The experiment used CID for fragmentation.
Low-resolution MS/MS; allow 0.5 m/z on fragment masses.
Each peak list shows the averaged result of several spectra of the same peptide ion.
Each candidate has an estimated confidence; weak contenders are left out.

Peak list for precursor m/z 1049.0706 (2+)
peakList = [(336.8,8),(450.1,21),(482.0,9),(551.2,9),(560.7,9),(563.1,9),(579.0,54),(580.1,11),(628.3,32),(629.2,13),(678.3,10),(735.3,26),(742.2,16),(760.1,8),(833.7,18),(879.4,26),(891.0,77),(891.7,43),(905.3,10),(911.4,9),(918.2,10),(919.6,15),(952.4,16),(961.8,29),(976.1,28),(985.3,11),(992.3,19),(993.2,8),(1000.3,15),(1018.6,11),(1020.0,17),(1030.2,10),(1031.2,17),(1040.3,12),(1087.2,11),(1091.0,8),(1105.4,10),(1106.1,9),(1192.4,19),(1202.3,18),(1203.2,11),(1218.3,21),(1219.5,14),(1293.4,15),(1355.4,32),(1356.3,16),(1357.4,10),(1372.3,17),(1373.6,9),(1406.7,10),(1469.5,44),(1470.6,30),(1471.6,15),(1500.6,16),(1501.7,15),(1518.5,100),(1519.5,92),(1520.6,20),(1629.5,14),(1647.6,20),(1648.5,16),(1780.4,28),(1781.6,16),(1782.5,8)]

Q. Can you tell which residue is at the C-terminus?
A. Lysine, written K.

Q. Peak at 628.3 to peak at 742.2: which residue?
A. The gap amounts to 113.9; the matching residue is asparagine (N) at residue mass 114.0.

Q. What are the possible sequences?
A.
#1 PPAALEPQTTVIHNPVDGIK: confident

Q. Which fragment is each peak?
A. [(336.8, "b4"), (450.1, "b5"), (551.2, "a6"), (579.0, "b6"), (580.1, "b6+i"), (628.3, "y6"), (629.2, "y6+i"), (678.3, "b13²⁺"), (735.3, "b14²⁺"), (742.2, "y7"), (879.4, "y8"), (891.0, "b17²⁺"), (905.3, "b9"), (992.3, "y9"), (993.2, "y9+i"), (1000.3, "y19²⁺"), (1087.2, "b11-H2O"), (1105.4, "b11"), (1192.4, "y11"), (1218.3, "b12"), (1219.5, "b12+i"), (1293.4, "y12"), (1355.4, "b13"), (1356.3, "b13+i"), (1469.5, "b14"), (1470.6, "b14+i"), (1500.6, "y14-H2O"), (1501.7, "y14-H2O+i"), (1518.5, "y14"), (1519.5, "y14+i"), (1647.6, "y15"), (1648.5, "y15+i")]

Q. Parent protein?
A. Calcium/calmodulin-dependent protein kinase type II subunit beta (Camk2b, P08413), residues 373 to 392.

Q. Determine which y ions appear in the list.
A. y6, y7, y8, y9, y11, y12, y14, y15 and y19.

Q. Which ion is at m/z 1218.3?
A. m/z 1218.3 is b12: the first 12 residues (PPAALEPQTTVI), charge 1+.